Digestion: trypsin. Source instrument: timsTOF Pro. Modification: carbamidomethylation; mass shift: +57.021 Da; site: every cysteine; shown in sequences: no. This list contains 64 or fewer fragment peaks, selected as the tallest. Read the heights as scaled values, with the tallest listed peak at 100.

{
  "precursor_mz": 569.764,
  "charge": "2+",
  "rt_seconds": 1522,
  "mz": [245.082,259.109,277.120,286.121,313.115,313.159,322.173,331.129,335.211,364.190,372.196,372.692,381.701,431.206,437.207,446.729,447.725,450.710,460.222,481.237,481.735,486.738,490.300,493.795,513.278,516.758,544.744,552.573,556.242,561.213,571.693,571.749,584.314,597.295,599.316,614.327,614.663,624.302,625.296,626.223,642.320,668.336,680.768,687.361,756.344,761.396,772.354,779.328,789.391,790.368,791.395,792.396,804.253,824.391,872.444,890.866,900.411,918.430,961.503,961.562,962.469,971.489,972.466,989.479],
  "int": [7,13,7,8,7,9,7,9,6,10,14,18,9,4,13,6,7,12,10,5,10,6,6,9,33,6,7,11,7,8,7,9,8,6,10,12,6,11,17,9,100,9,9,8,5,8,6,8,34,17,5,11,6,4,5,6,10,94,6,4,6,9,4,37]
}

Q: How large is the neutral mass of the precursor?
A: The m/z less the proton mass (1.00728), all multiplied by 2, is 1137.513 Da.

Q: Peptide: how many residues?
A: Length: 9 residues.

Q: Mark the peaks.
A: 259.109 -> int. EF-H2O | 277.120 -> int. EF | 450.710 -> b7-H2O²⁺ | 513.278 -> b4 | 614.327 -> a5 | 625.296 -> b5-NH3 | 642.320 -> b5 | 761.396 -> a6 | 772.354 -> b6-NH3 | 789.391 -> b6 | 900.411 -> b7-H2O | 918.430 -> b7

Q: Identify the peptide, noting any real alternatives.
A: QRIDEFEAM
Confidence: near certain

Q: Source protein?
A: FERM domain-containing protein (JEQ12_018975, A0A836CZM5), residues 730 to 738; the same sequence is also encoded elsewhere (other genes: 3).

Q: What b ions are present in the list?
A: b4, b5, b6 and b7.

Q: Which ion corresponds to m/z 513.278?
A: You are looking at b4 at m/z 513.278, which corresponds to the first 4 residues (QRID), charge 1+.

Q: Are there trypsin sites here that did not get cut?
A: The number of missed sites is 1: after R2.